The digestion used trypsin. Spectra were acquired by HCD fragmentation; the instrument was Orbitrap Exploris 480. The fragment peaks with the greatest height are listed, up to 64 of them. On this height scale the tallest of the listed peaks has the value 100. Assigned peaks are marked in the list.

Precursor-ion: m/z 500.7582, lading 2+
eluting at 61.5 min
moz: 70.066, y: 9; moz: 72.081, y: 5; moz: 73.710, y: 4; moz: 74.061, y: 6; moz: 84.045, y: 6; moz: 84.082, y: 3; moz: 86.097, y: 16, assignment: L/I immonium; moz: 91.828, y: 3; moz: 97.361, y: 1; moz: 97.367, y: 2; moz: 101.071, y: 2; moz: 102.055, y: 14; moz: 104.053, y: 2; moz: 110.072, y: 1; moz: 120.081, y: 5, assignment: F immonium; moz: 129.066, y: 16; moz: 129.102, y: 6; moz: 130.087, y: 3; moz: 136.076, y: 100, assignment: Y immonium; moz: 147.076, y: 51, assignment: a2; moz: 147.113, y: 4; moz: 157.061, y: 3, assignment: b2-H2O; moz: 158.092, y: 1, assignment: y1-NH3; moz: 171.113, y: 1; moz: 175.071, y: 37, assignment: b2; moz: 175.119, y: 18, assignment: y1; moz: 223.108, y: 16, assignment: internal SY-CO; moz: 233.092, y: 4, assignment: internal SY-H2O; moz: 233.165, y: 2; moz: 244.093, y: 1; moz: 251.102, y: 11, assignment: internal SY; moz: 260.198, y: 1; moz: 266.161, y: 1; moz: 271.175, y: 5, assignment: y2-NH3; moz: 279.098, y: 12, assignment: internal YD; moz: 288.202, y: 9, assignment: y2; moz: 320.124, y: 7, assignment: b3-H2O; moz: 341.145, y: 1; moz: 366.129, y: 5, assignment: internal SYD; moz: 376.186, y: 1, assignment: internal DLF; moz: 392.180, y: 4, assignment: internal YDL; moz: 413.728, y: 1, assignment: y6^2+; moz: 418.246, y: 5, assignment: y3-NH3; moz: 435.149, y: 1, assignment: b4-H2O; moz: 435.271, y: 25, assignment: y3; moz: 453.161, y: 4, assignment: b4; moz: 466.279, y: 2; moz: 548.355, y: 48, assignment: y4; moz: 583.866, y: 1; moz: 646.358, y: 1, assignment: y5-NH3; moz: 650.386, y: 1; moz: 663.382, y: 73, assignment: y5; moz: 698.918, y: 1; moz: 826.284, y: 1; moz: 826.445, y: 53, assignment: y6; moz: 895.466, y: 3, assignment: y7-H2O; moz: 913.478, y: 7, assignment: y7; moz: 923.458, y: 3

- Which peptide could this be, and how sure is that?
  {"SSYDLFLR": "firm"}